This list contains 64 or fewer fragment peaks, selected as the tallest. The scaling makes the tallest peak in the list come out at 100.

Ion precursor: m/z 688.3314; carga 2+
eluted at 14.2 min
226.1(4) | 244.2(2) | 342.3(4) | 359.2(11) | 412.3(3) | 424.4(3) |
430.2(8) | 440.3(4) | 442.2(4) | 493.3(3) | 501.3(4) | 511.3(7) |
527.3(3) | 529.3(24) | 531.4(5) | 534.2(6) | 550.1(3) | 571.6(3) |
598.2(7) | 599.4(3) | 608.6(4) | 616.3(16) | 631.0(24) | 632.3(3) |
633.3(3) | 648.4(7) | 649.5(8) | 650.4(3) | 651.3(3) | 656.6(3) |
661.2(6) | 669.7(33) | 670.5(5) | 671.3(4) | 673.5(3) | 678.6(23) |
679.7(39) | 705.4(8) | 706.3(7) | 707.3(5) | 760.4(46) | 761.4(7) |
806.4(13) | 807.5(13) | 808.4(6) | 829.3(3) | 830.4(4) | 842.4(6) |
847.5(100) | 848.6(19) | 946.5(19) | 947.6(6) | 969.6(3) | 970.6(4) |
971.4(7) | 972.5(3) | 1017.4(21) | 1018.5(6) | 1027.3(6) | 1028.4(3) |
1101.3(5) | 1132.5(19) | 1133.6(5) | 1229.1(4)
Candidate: DKDAVSPEQMQK, 0.99
Molecular formula: C56H94N16O22S; Monoisotopic mass: 1374.6449 Da; Mass error: +2.4 ppm; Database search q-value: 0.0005; Order not shown by the fragments: P7-E8, M10-K12
Peaks accounted for: b2-H2O (226.1); b2 (244.2); b3 (359.2); b4-H2O (412.3); b4 (430.2); a5 (501.3); b5-H2O (511.3); b5 (529.3); y4 (534.2); b6-H2O (598.2); b6 (616.3); y11 2+ (631.0); prec-H2O 2+ (679.7); y6 (760.4); y6 13C (761.4); y7-NH3 (830.4); b8 (842.4); y7 (847.5); y7 13C (848.6); y8 (946.5); y8 13C (947.6); b9 (970.6); y9 (1017.4); y9 13C (1018.5); y10 (1132.5); y10 13C (1133.6)

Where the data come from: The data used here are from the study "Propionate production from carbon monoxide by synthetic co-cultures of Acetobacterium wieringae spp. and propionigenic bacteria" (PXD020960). The study's record names Acetobacterium wieringae and Anaerotignum neopropionicum DSM 3847. Recorded for this sample: strain: Acetobacterium wieringae strain JM + Anaerotignum neopropionicum DSM 3847; material: cell pellet; treatment: carbon monoxide with 20 mM acetate; medium: basal medium with 1 mM formate, 0.1 g/L yeast extract, 20 mM acetate, CO/N2/CO2 (50:30:20) headspace; time: day 15; extract: SDS lysate, in-gel trypsin digest; fraction: gel slice 3. Digest: trypsin. Spectra were recorded on LTQ Orbitrap using CID fragmentation. The fragment scans are low resolution (about ±0.5 m/z).